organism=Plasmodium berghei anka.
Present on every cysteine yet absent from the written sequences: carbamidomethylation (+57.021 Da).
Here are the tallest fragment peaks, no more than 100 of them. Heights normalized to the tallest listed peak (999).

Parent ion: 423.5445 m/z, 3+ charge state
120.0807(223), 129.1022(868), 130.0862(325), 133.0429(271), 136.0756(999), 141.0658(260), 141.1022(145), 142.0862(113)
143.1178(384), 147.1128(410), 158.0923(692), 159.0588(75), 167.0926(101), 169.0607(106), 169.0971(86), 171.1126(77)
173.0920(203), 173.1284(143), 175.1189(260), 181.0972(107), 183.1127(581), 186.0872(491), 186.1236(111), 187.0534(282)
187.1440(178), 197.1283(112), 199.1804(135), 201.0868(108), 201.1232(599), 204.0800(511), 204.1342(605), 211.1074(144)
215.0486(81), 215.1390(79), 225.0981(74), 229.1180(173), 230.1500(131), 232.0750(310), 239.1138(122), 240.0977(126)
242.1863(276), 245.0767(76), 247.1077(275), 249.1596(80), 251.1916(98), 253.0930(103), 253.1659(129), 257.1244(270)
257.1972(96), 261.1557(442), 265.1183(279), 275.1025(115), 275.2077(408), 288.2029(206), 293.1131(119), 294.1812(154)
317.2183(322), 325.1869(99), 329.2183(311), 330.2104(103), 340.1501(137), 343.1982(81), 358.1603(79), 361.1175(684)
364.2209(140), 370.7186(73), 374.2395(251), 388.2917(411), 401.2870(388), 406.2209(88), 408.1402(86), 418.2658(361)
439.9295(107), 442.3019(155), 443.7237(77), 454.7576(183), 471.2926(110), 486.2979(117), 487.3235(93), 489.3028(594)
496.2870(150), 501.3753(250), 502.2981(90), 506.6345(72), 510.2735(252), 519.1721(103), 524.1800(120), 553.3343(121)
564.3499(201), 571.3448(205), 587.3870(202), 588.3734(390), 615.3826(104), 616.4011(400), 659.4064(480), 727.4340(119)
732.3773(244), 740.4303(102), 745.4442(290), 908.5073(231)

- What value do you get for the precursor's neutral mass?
  1267.612 Da, i.e. (m/z − 1.00728) × 3.

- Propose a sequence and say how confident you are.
  CAEYEDLLKK
Chance of being right: 0.99

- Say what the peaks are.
  y1-18 at 129.1022, y1-17 at 130.0862, a1 at 133.0429, Imm-Y at 136.0756, y1 at 147.1128, a2 at 204.0800, b2 at 232.0750, y4^2+ at 251.1916, y2-18 at 257.1972, y2 at 275.2077, internal EDL-18 at 340.1501, internal EDL at 358.1603, b3 at 361.1175, y6-18^2+ at 364.2209, y3 at 388.2917, internal YED at 408.1402, y7^2+ at 454.7576, y4 at 501.3753, y8-18^2+ at 510.2735, b4 at 524.1800, y5 at 616.4011, y6-18 at 727.4340, y6 at 745.4442, y7 at 908.5073